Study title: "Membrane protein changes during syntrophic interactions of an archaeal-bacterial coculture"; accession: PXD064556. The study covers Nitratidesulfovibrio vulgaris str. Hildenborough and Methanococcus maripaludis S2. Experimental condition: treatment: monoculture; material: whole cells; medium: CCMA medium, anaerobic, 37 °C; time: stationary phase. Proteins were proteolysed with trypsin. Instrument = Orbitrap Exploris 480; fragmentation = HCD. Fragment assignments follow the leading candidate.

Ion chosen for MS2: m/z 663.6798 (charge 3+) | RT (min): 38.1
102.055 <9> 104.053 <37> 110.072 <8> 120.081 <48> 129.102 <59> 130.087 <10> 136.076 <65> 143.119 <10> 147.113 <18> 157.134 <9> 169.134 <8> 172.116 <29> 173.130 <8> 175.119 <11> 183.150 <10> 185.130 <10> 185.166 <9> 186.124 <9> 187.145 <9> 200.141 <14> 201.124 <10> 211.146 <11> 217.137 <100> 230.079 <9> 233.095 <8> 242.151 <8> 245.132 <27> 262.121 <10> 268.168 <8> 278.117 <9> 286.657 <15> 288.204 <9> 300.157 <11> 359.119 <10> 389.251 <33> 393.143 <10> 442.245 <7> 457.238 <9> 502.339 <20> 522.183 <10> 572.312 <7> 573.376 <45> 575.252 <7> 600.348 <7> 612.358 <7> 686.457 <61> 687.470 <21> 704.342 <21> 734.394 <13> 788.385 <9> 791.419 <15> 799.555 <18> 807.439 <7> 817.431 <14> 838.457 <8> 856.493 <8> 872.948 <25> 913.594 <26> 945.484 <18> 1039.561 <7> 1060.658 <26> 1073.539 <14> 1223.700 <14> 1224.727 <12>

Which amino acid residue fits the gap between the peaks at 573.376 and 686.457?
The gap is 113.081, which matches leucine or isoleucine (L/I), residue mass 113.084.

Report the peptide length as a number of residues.
Peptide length = 17 residues.

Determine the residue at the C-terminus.
Lysine, symbol K.

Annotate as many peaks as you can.
147.11 y1 | 389.25 y4 | 502.34 y5 | 573.38 y6 | 686.46 y7 | 799.56 y8 | 913.59 y9 | 1060.66 y10 | 1223.70 y11 | 612.36 y11^2+ | 734.39 y13^2+ | 791.42 y14^2+ | 872.95 y15^2+ | 245.13 b2 | 129.10 y1-18 | 130.09 y1-17 | 217.14 a2 | 157.13 int LA-28 | 185.13 int LA | 186.12 int GK | 230.08 int ND | 242.15 int AIG | 262.12 int FN | 359.12 int NDE | 393.14 int YND | 522.18 int YNDE | 102.06 immonium E | 104.05 immonium M | 120.08 immonium F | 136.08 immonium Y

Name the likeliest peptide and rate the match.
MLYNDEYFNILAIGGKK
Assignment confidence: confident

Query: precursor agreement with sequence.
From the calculated m/z, 663.6765, an error of +4.9 ppm follows.